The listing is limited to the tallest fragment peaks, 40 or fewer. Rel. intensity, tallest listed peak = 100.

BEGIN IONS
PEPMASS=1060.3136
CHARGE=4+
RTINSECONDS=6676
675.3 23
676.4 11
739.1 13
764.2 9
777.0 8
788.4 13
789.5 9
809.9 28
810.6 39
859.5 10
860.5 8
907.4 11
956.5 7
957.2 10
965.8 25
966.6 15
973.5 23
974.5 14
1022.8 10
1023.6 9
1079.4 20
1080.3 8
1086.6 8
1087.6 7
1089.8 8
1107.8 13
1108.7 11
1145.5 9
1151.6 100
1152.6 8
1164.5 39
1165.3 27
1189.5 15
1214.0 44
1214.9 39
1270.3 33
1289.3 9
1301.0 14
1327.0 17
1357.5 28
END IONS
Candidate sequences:
  (tmtpro)-STLLATIQEHGYPTINLGIVGDNPDDLLNALNEGISR - 90%
Precursor error: +1.5 ppm
Matched intensity: 37%
Cleavages seen: 12 of 36
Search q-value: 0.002
Species: Homo sapiens
Precursor neutral mass: 4237.225 Da
Ion assignments: [(675.3, "y_6"), (676.4, "y_6 13C"), (764.2, "y_14^2"), (788.4, "y_7"), (789.5, "y_7 13C"), (809.9, "b_12^2"), (859.5, "y_8"), (965.8, "b_15^2"), (973.5, "y_9"), (974.5, "y_9 13C"), (1022.8, "b_16^2"), (1086.6, "y_10"), (1107.8, "b_18^2"), (1164.5, "b_19^2"), (1214.0, "b_20^2")]

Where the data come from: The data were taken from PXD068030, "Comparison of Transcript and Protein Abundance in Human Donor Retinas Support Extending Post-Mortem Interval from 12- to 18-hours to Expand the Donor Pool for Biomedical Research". Species of origin: Homo sapiens. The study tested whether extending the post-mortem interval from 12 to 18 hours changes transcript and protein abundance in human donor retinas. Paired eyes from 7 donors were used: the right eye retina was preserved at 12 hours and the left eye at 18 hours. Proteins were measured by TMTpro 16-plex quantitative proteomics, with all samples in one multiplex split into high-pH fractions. The sample: material: retina (macular punch inferior to fovea); mixed in multiplex: post-mortem interval 12 h and 18 h, 7 donors; fraction: high pH fraction 31% acetonitrile. Digest: trypsin. Acquired on Orbitrap Eclipse with CID. Low-resolution MS/MS; allow 0.5 m/z on fragment masses.